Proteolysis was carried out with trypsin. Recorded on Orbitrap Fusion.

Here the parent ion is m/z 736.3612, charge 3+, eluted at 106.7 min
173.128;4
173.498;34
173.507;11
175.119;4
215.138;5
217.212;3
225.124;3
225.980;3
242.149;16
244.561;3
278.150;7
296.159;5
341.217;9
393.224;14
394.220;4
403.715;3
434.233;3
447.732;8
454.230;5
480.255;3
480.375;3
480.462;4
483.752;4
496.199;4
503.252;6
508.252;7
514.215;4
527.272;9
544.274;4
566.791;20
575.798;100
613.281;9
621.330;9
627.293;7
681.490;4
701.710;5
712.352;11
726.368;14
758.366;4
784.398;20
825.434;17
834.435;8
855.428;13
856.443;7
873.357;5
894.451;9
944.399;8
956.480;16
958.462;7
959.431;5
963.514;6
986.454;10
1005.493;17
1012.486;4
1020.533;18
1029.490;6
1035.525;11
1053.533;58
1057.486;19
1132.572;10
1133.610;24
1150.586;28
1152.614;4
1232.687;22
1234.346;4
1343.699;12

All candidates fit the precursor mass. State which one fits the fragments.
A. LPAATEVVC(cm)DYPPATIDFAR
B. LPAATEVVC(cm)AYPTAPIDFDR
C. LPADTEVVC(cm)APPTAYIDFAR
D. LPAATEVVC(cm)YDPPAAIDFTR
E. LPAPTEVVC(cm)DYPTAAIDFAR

Answer C: LPADTEVVC(cm)APPTAYIDFAR. Matched b and y ion counts: 7 for A, 1 for B, 16 for C, 1 for D and 4 for E.

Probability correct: 0.99
Matched peaks:
* 175.119 = y1
* 393.224 = y3
* 508.252 = y4
* 621.330 = y5
* 784.398 = y6
* 855.428 = y7
* 956.480 = y8
* 1053.533 = y9
* 527.272 = y9++
* 1150.586 = y10
* 575.798 = y10++
* 627.293 = b6
* 726.368 = b7
* 825.434 = b8
* 986.454 = b9
* 1057.486 = b10
* 1035.525 = y9-H2O
* 1132.572 = y10-H2O
* 566.791 = y10-H2O++
* 1029.490 = a10
* 278.150 = int. PPT-H2O
* 296.159 = int. PPT
* 514.215 = int. PADTE
* 613.281 = int. PADTEV